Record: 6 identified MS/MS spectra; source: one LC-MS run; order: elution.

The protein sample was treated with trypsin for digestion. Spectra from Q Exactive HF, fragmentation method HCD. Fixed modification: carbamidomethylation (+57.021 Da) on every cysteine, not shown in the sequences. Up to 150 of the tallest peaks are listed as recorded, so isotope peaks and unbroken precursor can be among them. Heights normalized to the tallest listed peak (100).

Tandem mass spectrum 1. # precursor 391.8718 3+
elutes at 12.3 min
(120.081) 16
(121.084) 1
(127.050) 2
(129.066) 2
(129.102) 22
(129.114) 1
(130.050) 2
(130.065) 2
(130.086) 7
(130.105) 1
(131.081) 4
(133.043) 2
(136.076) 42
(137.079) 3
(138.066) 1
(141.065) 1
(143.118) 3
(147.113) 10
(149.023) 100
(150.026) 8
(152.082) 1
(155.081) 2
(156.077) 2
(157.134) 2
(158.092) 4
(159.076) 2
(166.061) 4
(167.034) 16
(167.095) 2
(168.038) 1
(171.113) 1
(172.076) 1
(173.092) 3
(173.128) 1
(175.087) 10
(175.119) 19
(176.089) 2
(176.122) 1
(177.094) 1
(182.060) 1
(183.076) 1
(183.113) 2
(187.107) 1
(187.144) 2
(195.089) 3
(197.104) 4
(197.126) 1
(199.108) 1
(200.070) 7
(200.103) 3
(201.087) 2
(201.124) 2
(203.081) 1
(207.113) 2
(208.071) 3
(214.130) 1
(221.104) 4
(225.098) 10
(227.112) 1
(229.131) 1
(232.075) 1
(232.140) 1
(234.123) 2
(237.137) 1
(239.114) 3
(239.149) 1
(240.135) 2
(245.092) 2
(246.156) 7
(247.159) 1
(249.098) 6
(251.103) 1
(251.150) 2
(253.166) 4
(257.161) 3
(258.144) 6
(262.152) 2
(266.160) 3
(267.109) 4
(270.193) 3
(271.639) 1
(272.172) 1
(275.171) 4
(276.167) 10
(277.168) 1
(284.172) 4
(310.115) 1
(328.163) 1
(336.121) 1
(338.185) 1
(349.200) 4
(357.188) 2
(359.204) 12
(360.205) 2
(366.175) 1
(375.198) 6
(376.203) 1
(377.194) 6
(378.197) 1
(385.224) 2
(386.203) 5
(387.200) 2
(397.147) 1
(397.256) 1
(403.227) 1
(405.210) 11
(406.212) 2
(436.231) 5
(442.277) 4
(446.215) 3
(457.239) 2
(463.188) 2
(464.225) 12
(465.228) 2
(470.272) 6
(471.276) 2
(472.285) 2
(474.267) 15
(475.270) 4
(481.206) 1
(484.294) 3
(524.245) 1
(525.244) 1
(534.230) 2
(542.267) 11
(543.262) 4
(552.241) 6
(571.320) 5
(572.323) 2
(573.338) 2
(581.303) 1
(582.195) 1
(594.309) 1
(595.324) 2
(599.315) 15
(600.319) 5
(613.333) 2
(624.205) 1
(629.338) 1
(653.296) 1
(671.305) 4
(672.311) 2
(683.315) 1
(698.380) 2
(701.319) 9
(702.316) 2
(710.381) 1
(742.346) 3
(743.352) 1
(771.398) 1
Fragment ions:
  136.076 imm(Y)
  129.102 y1-H2O
  464.225 b4
  147.113 y1
  130.086 y1-NH3
  377.194 b3
  436.231 a4
  284.172 y2
  197.104 b2-NH3
  543.262 b5-H2O
  349.200 a3
  137.079 imm(Y) isotope
  266.160 y2-H2O
  446.215 b4-H2O
  465.228 b4 isotope
  613.333 y5
  595.324 y5-H2O
  214.130 b2
  710.381 y6
  129.114 a1
  378.197 b3 isotope
  397.256 y3
Match: RGYSPESIHK
Match confidence: 95%
Could also be: none close
Measured neutral mass: 1172.594 Da
Residues whose order the peaks leave open: R1-G2, E6-S7

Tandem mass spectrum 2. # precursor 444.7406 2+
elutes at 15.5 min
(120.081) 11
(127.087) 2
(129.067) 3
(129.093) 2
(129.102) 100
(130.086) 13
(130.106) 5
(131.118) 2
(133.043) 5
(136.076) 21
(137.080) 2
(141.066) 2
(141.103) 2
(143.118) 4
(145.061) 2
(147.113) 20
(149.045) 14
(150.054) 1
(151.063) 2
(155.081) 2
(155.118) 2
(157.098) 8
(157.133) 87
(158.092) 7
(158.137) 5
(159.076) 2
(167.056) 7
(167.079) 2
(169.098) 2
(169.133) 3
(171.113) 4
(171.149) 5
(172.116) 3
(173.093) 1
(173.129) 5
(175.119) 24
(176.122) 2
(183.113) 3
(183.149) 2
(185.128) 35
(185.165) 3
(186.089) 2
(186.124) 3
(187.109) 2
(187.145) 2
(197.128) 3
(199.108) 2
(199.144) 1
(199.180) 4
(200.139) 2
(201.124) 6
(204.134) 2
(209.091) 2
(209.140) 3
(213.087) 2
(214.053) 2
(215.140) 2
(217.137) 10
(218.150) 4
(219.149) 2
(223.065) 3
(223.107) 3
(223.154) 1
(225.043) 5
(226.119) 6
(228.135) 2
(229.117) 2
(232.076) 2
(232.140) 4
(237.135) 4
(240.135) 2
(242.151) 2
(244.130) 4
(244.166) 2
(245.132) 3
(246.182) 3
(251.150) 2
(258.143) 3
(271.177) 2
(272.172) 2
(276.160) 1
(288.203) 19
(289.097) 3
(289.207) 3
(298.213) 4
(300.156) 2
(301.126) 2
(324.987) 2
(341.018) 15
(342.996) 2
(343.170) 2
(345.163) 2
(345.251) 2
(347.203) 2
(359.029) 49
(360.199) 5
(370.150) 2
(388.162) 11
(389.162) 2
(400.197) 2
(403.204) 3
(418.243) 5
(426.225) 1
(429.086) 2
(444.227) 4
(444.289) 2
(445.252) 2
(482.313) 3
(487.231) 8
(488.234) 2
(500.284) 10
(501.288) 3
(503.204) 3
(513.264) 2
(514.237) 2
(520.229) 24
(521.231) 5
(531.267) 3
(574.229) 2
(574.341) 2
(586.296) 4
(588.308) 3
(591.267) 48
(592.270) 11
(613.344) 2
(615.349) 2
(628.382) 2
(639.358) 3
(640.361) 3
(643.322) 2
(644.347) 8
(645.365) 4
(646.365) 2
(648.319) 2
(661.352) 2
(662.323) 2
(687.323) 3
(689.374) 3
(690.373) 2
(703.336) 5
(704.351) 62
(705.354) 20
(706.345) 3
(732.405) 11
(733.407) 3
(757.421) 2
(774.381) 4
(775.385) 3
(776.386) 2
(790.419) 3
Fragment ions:
  157.133 a2
  704.351 y6
  591.267 y5
  185.128 b2
  175.119 y1
  520.229 y4
  705.354 y6 isotope
  592.270 y5 isotope
  158.092 y1-NH3
  158.137 a2 isotope
  521.231 y4 isotope
  360.199 y3
  133.043 imm(C(cam))
  232.140 y2
  298.213 b3
  503.204 y4-NH3
  687.323 y6-NH3
  343.170 y3-NH3
  176.122 y1 isotope
Match: AILACQGR
Match confidence: 95%
Could also be: none close
Measured neutral mass: 887.467 Da
Residues whose order the peaks leave open: A1-I2

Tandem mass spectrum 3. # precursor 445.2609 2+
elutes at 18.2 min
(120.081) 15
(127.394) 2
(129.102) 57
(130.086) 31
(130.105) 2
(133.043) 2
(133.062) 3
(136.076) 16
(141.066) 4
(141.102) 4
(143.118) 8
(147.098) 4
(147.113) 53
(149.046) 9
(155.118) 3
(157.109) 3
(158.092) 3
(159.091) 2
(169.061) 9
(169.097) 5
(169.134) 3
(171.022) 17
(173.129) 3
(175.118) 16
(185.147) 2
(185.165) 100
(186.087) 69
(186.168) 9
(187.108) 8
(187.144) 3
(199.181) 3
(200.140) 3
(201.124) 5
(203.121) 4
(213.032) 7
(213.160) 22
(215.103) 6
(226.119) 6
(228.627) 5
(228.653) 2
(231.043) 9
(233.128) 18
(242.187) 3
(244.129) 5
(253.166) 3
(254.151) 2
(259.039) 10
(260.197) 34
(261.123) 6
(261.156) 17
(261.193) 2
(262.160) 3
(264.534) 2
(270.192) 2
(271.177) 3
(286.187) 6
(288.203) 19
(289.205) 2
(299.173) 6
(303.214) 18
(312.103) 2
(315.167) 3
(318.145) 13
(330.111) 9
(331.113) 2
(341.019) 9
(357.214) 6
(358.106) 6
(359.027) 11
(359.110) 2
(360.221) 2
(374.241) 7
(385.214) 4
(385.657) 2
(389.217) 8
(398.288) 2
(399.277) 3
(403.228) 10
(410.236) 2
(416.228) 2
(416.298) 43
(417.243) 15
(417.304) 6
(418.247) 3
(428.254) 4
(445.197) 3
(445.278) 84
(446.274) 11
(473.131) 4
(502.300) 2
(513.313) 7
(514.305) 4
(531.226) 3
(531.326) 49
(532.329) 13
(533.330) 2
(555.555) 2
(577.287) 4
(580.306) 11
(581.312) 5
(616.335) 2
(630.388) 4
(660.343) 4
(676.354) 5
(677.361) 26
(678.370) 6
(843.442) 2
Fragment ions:
  185.165 a2
  129.102 y1-H2O
  147.113 y1
  130.086 y1-NH3
  677.361 y6
  213.160 b2
  261.156 y2
  136.076 imm(Y)
  417.243 y4
  318.145 int(PYG)
  580.306 y5
  186.168 a2 isotope
  678.370 y6 isotope
  581.312 y5 isotope
  244.129 y2-NH3
  660.343 y6-NH3
  418.247 y4 isotope
  262.160 y2 isotope
  130.105 y1-H2O isotope
  360.221 y3
Match: IVPYGVNK
Match confidence: 95%
Could also be: none close
Measured neutral mass: 888.507 Da
Residues whose order the peaks leave open: I1-V2

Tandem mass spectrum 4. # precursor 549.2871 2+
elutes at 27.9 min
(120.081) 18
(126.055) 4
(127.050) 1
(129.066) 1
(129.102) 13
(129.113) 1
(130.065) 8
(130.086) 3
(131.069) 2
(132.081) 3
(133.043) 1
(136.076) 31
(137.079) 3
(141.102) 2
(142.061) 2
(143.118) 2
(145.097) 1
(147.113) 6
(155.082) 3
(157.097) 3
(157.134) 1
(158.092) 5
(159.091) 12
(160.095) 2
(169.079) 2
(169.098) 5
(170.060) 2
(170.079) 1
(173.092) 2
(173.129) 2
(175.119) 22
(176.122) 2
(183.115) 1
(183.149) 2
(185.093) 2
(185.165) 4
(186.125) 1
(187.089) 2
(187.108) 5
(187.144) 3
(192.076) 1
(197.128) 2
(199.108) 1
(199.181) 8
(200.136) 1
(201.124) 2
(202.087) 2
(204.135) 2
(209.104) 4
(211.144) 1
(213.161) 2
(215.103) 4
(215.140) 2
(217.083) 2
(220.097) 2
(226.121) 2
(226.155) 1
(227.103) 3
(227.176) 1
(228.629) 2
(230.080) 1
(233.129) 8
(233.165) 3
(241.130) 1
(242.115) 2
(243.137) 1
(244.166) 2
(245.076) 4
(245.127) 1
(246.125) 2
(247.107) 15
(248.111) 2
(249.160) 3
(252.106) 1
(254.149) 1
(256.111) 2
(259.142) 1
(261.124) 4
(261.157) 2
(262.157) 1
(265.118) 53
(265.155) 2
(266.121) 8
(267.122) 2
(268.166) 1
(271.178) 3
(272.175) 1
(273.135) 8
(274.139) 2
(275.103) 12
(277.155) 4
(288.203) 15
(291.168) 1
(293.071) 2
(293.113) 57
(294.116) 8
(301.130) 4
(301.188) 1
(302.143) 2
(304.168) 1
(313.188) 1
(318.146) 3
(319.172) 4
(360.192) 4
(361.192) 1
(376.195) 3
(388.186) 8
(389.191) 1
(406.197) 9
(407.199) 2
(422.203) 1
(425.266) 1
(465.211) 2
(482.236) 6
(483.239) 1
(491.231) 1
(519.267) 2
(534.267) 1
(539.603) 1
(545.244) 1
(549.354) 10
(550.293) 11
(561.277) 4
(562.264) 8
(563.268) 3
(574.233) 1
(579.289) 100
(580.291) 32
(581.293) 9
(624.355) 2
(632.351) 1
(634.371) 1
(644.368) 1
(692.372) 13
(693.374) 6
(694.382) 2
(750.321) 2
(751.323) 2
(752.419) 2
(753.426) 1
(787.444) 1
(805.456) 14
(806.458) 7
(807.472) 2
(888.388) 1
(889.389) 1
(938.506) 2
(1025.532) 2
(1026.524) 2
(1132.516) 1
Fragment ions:
  579.289 y5
  293.113 b2
  265.118 a2
  580.291 y5 isotope
  136.076 imm(Y)
  175.119 y1
  805.456 y7
  692.372 y6
  275.103 b2-H2O
  406.197 b3
  581.293 y5 2nd isotope
  388.186 b3-H2O
  294.116 b2 isotope
  199.181 int(LI-CO)
  562.264 y5-NH3
  266.121 a2 isotope
  233.129 int(PY-CO)
  806.458 y7 isotope
  693.374 y6 isotope
  482.236 y4
  158.092 y1-NH3
  277.155 int(YL)
  261.124 int(PY)
  319.172 y3
  561.277 y5-H2O
  249.160 int(YL-CO)
  318.146 int(PYG)
  563.268 y5-NH3 isotope
  137.079 imm(Y) isotope
  302.143 y3-NH3
  407.199 b3 isotope
  465.211 y4-NH3
  176.122 y1 isotope
  694.382 y6 2nd isotope
  183.149 int(IP-CO)
  267.122 a2 2nd isotope
  483.239 y4 isotope
  129.113 imm(R)
  227.176 int(LI)
  389.191 b3-H2O isotope
  245.127 y2-NH3
  211.144 int(IP)
  787.444 y7-H2O
Match: EYLIPYGSR
Match confidence: 90%
Could also be: none close
Measured neutral mass: 1096.560 Da
Residues whose order the peaks leave open: E1-Y2, G7-S8

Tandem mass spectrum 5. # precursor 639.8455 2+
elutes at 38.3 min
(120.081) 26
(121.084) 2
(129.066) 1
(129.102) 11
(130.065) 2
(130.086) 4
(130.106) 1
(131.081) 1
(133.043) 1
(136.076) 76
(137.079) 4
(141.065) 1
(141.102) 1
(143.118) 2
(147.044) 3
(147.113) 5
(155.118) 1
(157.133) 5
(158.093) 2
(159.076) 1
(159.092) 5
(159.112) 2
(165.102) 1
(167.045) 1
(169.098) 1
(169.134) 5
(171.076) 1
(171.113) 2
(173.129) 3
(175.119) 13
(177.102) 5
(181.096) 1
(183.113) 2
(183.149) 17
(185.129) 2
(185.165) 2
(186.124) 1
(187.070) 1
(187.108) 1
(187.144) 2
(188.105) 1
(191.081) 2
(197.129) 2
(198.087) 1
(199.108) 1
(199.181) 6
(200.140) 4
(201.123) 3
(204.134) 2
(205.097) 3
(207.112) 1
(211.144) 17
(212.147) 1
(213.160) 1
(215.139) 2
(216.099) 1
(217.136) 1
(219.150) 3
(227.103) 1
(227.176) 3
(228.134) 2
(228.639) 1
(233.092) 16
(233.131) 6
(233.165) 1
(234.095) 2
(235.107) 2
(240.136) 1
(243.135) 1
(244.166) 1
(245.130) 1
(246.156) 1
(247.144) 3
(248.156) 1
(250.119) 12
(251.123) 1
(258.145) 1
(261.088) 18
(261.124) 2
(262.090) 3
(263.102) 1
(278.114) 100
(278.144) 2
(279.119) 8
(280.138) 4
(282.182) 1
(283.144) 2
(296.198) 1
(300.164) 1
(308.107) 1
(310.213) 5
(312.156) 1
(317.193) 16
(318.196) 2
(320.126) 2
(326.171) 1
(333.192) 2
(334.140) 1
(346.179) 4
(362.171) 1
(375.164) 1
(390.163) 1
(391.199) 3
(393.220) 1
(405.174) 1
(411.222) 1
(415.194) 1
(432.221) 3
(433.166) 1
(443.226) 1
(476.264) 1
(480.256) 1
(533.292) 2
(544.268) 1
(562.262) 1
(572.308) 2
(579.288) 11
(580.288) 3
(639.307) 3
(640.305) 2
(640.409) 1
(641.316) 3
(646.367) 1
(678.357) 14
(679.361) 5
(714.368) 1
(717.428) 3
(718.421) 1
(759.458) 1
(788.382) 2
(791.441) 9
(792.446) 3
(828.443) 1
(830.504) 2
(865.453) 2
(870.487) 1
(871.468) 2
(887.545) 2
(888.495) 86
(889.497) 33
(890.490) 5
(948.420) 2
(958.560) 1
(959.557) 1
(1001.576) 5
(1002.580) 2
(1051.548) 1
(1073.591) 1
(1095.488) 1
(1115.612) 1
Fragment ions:
  278.114 b2
  888.495 y8
  136.076 imm(Y)
  889.497 y8 isotope
  120.081 imm(F)
  261.088 b2-NH3
  211.144 int(LP)
  183.149 int(LP-CO)
  678.357 y6
  175.119 y1
  250.119 a2
  791.441 y7
  279.119 b2 isotope
  1001.576 y9
  679.361 y6 isotope
  137.079 imm(Y) isotope
  200.140 int(NL-CO)
  792.446 y7 isotope
  391.199 b3
  262.090 b2-NH3 isotope
  871.468 y8-NH3
  158.093 y1-NH3
  1002.580 y9 isotope
  228.134 int(NL)
  121.084 imm(F) isotope
  1115.612 y10
  246.156 y2
  212.147 int(LP) isotope
  870.487 y8-H2O
  251.123 a2 isotope
  129.066 int(GA)
Match: YNLPLFLDGAR
Match confidence: 98%
Could also be: none close
Measured neutral mass: 1277.676 Da
Residues whose order the peaks leave open: F6-G9

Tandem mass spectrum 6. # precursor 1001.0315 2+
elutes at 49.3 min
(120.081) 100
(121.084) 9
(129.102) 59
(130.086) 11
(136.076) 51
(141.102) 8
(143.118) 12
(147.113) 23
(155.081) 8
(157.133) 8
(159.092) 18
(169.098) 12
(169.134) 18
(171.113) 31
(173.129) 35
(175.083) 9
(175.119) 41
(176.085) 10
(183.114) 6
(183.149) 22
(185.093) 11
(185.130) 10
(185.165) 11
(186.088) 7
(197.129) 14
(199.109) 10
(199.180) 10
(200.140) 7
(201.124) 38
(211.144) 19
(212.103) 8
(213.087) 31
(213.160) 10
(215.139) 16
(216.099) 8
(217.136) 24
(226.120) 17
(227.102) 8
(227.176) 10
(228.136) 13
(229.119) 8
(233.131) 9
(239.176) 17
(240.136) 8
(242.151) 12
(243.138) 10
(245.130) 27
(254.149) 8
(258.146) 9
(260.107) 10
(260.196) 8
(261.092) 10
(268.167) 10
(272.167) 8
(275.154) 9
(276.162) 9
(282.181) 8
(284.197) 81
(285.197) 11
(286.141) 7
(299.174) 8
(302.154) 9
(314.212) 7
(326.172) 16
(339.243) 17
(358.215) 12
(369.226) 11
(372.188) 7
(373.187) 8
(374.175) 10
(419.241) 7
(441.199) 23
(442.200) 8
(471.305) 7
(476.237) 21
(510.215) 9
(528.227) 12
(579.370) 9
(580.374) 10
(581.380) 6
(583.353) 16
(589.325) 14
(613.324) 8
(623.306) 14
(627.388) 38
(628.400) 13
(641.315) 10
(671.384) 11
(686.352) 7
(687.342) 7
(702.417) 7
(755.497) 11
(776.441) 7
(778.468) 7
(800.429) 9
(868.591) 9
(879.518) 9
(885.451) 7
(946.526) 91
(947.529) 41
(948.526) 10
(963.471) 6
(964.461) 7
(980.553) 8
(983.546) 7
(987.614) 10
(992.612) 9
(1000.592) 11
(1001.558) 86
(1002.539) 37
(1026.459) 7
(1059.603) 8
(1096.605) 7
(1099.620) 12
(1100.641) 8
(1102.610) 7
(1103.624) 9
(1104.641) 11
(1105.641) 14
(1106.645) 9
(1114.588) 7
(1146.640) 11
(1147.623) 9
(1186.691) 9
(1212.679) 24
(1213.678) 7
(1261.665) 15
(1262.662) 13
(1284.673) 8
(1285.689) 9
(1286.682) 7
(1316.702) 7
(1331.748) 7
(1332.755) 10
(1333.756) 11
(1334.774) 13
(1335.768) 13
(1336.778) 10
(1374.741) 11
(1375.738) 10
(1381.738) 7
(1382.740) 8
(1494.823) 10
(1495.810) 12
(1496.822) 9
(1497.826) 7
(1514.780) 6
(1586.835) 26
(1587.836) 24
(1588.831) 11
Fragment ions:
  120.081 imm(F)
  946.526 y8
  284.197 b3
  129.102 y1-H2O
  947.529 y8 isotope
  171.113 b2
  1586.835 y14
  1587.836 y14 isotope
  147.113 y1
  441.199 int(PDID)
  476.237 y4
  326.172 int(PDI)
  1261.665 y11
  589.325 y5
  1262.662 y11 isotope
  358.215 int(IPF)
  528.227 int(PDIDS)
  143.118 a2
  130.086 y1-NH3
  1146.640 y10
  1588.831 y14 2nd isotope
  1374.741 y12
  1375.738 y12 isotope
  948.526 y8 2nd isotope
  641.315 int(PDIDSI)
  258.146 y2-H2O
  302.154 int(GLM)
  121.084 imm(F) isotope
  442.200 int(PDID) isotope
  1059.603 y9
Match: IGLMPDIDSIPFIIAEEK
Match confidence: 99%
Could also be: none close
Measured neutral mass: 2000.048 Da
Residues whose order the peaks leave open: I1-G2, P5-D6, P11-I13, A15-E17